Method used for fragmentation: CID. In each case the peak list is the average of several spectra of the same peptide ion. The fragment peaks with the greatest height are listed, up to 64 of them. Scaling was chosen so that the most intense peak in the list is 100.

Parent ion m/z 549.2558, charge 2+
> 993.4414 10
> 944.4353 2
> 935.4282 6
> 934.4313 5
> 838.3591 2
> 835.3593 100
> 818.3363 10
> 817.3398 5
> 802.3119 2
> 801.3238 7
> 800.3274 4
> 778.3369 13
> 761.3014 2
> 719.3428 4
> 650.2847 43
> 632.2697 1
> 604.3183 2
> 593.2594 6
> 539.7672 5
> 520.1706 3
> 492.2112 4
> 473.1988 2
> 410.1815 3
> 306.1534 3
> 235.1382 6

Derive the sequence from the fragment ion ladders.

Neutral mass 1096.497 Da (precursor m/z 549.2558, 2+).

Start at 19.018 (water plus a proton) and follow the y series from the C-terminus:
y2 306.1534: +287.1356 = possibly M + R, or T + W (order not shown)
y4 492.2112: +186.0578 = possibly A + D, or E + G (order not shown)
y5 593.2594: +101.0482 = T
y6 650.2847: +57.0253 = G
y7 778.3369: +128.0522 = Q
y8 835.3593: +57.0224 = G
y9 934.4313: +99.0720 = V
Whole peptide (MH+) minus the last y ion: 163.07 = Y

The steps fix YVGQGT<186.0578><287.1356>, where a mass stands for residues that they leave open.

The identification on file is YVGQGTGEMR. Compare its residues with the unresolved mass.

GE accounts for the 186.0578 gap (calc. 186.064).
MR accounts for the 287.1356 gap (calc. 287.142).
The peptide's calculated mass is 1096.497 Da.

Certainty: high, 99%
Labelled peaks:
y2	306.15
y4	492.21
y5	593.26
y6	650.28
y7	778.34
y8	835.36
y9	934.43
y6-H2O	632.27
y7-NH3	761.30
y8-H2O	817.34
y8-NH3	818.34
a2	235.14
y9 M+1	935.43